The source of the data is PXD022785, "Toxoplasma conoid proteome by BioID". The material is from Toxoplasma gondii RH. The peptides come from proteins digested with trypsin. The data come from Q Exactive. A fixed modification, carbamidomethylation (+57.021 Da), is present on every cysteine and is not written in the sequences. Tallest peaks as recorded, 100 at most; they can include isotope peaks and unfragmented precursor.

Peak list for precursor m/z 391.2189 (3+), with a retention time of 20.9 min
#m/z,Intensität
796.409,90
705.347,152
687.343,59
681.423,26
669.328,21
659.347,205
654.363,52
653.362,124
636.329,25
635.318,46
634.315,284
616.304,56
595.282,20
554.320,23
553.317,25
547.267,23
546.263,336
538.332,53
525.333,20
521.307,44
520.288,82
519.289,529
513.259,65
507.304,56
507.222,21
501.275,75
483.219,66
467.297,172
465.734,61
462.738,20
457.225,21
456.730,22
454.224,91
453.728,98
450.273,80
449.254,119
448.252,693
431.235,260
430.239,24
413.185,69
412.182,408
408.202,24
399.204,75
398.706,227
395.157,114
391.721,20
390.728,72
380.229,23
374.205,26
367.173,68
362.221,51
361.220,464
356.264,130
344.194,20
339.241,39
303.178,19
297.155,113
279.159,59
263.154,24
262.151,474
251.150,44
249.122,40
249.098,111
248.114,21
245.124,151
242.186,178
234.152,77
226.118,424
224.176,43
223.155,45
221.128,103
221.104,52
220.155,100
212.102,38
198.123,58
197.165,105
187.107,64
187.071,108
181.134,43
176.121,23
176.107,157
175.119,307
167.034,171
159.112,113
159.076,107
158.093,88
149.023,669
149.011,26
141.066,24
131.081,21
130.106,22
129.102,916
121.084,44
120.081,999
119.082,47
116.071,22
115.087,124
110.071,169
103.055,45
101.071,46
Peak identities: Q immonium 101.071, y1-NH3 158.093, y1 175.119, y1 13C 176.121, b2-H2O 224.176, b4^2+ 234.152, b2 242.186, y2-NH3 245.124, y2 262.151, y2 13C 263.154, int. PQA 297.155, b3 339.241, y3-NH3 344.194, y3 361.220, y3 13C 362.221, y8-H2O^2+ 408.202, int. PQAD 412.182, int. PQAD 13C 413.185, y4-H2O 430.239, y4 448.252, y4 13C 449.254, b4-NH3 450.273, y9-H2O^2+ 456.730, y9-NH3^2+ 457.225, y9^2+ 465.734, b4 467.297, int. PQADA 483.219, y5-H2O 501.275, y5 519.289, y5 13C 520.288, b5-NH3 521.307, b5 538.332, y6-H2O 616.304, y6 634.315, y6 13C 635.318, b6 653.362, b6 13C 654.363, y7-H2O 687.343, y7 705.347
Plausible peptides:
1. KIPQADASVSR (confidence 0.99)
Calculated mass: 1170.6357 Da
Error: -0.7 ppm
Bonds covered: 9 of 10
From protein: D-3-phosphoglycerate dehydrogenase (BN1205_091750, B9PNE7)
Taxon: Toxoplasma gondii
Measured neutral mass: 1170.635 Da
Order not fixed by the main ion series: K1-I2